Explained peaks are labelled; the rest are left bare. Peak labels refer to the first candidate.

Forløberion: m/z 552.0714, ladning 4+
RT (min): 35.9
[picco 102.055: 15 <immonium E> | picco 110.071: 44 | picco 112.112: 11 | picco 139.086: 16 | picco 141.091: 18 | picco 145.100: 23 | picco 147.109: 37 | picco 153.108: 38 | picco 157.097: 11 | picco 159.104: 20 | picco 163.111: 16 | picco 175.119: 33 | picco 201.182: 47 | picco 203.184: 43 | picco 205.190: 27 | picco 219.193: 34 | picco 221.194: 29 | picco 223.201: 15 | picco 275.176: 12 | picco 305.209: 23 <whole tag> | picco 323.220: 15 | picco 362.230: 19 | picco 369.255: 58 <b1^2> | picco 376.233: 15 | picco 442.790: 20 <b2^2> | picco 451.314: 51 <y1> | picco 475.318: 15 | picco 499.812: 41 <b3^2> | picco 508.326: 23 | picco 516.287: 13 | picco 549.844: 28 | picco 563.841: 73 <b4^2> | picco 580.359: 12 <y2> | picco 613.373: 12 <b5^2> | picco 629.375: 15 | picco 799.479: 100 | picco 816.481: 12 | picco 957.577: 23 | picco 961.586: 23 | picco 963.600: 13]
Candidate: [iTRAQ8plex]-K[iTRAQ8plex]FNQVLGDDEK[iTRAQ8plex]
Estimated confidence: 99%
Could also be: none close
Mods: an iTRAQ 8-plex tag on the N-terminus, an iTRAQ 8-plex tag on K1 and an iTRAQ 8-plex tag on K11
Chemical formula: C77[13C]21H161N24[15N]3O29
Precursor error: -0.2 ppm
Intensity explained: 28%
Bond coverage: 7 of 10
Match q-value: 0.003

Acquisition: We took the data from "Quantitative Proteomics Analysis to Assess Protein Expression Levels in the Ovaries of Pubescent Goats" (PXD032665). Organism(s): Capra hircus. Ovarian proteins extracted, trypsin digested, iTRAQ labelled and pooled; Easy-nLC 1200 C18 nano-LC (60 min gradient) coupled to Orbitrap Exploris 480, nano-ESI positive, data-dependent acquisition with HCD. Conditions of this sample: strain: Anhui white goat; material: ovary; itraq mix: prepubertal and pubertal ovaries. Protease used: trypsin.